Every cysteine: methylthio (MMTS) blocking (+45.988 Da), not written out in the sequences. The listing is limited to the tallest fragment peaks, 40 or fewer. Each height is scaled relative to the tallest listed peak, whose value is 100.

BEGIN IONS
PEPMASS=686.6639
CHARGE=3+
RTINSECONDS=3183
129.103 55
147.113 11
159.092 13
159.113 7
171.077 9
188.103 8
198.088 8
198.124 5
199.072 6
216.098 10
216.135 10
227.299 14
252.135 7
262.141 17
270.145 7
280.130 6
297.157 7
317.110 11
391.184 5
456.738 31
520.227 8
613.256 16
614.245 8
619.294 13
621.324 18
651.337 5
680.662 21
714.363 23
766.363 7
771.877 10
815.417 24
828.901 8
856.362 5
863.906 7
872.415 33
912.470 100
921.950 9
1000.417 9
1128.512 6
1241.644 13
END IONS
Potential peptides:
1. QSVSNDWGGSKPPVVEEDK (99%)
Error: -0.1 ppm
Bond coverage: 13 of 18
Peak labels:
129.103	y1-H2O
147.113	y1
159.092	immonium W
188.103	a2
198.088	b2-H2O
198.124	int(SK-H2O)
199.072	b2-NH3
216.098	b2
216.135	int(SK)
262.141	y2
297.157	b3-H2O
317.110	int(SND)
391.184	y3
456.738	y8^2+
520.227	y4
613.256	b6-H2O
614.245	b6-NH3
619.294	y5
621.324	y12^2+
651.337	int(PPVVEE)
680.662	parent-H2O^3+
714.363	y13^2+
771.877	y14^2+
815.417	y7
828.901	y15^2+
856.362	b8-H2O
863.906	y16-NH3^2+
872.415	y16^2+
912.470	y8
921.950	y17^2+
1000.417	b10-H2O
1128.512	b11-H2O
1241.644	y12

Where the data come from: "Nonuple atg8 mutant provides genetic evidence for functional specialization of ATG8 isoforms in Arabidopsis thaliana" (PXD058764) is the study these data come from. The sample analysed here came from Arabidopsis thaliana. The sample: strain: Col-0; material: seedlings, 7-day-old; extract: streptavidin pull-down of biotinylated proteins, on-bead trypsin digest. Protein cleavage by trypsin. Instrument: Orbitrap Exploris 480, HCD.